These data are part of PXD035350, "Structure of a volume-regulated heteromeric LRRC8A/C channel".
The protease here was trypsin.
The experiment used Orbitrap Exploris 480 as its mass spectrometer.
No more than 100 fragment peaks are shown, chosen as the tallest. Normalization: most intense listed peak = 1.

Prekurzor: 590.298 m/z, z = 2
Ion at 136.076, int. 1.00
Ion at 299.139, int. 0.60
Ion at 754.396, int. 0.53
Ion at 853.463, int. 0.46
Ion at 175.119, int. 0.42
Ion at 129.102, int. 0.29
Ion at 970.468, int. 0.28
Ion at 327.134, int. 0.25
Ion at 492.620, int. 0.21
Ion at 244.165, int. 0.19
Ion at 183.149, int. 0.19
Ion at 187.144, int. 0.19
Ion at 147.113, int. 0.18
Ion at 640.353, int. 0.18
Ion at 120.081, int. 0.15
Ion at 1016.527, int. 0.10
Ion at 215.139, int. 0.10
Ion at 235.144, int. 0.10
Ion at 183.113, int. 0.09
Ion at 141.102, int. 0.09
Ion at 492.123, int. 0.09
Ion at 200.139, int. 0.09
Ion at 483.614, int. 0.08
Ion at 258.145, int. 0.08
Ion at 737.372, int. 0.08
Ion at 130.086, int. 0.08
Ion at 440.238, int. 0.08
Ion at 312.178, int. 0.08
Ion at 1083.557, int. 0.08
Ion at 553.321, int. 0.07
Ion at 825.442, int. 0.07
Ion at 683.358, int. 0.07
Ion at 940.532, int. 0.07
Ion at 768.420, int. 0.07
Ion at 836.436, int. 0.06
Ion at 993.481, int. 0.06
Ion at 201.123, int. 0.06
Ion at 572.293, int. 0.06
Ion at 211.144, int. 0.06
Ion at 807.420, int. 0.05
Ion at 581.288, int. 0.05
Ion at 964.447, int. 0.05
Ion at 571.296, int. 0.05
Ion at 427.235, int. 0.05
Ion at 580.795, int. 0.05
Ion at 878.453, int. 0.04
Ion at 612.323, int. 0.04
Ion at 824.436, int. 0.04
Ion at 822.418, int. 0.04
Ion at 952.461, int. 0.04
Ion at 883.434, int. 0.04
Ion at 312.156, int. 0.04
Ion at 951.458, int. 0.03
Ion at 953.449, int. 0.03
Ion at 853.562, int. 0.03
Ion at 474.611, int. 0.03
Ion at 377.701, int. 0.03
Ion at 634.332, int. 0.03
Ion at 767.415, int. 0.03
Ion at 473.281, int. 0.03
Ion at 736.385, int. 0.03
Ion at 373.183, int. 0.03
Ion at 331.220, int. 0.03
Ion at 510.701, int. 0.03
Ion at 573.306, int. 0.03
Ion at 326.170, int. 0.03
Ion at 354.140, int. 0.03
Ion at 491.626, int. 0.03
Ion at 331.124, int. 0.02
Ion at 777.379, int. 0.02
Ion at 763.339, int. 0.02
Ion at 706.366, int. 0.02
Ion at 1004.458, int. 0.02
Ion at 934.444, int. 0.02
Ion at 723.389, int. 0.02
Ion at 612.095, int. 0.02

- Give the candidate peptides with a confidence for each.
  YYVNSLQHR (99%)

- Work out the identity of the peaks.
  * 136.076 = imm. Y
* 175.119 = y1
* 183.113 = internal-SL-H2O
* 201.123 = internal-SL
* 299.139 = a2
* 312.178 = y2
* 327.134 = b2
* 377.701 = y6++
* 427.235 = y7++
* 440.238 = y3
* 553.321 = y4
* 640.353 = y5
* 736.385 = y6-H2O
* 737.372 = y6-NH3
* 754.396 = y6
* 836.436 = y7-NH3
* 853.463 = y7
* 1016.527 = y8

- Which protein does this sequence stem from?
  tRNA (guanosine(18)-2'-O)-methyltransferase TARBP1 (TARBP1, Q13395, Homo sapiens), residues 1159 to 1167.

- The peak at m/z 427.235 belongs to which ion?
  The identity of the m/z 427.235 peak is y7++: the last 7 residues (VNSLQHR), charge 2+.

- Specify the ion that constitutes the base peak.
  Ion imm. Y is the peak at m/z 136.076: the immonium ion of tyrosine.